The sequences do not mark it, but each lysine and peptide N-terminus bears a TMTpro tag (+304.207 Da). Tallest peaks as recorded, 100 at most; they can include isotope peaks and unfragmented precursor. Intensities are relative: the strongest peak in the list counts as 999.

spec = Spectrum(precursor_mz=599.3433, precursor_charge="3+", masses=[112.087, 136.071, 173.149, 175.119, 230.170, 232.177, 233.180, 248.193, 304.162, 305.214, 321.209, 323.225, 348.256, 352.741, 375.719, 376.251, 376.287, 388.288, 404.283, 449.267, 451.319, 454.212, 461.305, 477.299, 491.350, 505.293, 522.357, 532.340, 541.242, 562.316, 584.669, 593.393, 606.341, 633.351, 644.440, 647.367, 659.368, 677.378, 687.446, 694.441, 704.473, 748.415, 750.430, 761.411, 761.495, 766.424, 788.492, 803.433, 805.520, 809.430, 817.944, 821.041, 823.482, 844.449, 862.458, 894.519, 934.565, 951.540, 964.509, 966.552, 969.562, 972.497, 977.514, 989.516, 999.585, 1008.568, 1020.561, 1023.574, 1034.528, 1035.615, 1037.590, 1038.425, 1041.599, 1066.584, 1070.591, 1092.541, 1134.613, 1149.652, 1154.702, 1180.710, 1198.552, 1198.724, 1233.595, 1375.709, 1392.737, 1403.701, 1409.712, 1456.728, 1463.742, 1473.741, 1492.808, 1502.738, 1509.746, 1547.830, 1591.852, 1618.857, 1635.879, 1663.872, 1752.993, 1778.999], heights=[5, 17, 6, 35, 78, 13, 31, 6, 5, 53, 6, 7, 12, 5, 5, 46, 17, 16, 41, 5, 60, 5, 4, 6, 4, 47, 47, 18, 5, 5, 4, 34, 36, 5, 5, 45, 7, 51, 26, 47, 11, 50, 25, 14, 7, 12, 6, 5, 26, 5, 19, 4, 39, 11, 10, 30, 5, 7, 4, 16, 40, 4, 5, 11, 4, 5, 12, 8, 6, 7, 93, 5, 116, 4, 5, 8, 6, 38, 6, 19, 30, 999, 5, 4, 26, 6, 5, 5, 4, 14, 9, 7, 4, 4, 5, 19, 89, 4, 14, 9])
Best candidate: VQDNTETPKR 90%
Modifications: only the fixed ones; Calculated monoisotopic mass: 1795.0085 Da; Precursor mass error: -0.2 ppm; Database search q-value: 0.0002; Taxon: Mus musculus; Observed mass: 1795.008 Da
Fragment ions: 112.087 (immonium R-NH3), 175.119 (y1), 305.214 (intact tag), 352.741 (y3++), 376.287 (a1), 404.283 (b1), 532.340 (b2), 647.367 (b3), 687.446 (y3-NH3), 704.473 (y3), 761.411 (b4), 788.492 (y4-NH3), 805.520 (y4), 844.449 (b5-H2O), 862.458 (b5), 934.565 (y5), 1035.615 (y6), 1092.541 (b7), 1149.652 (y7), 1375.709 (y9-NH3), 1392.737 (y9)

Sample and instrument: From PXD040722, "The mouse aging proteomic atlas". Sample species: Mus musculus. Experimental condition: strain: C57BL/6J; genotype: wild type; mixed in run: ages 6, 15, 24 and 30 months. Proteins were cut into peptides with trypsin. Acquisition was done on Orbitrap Fusion Lumos.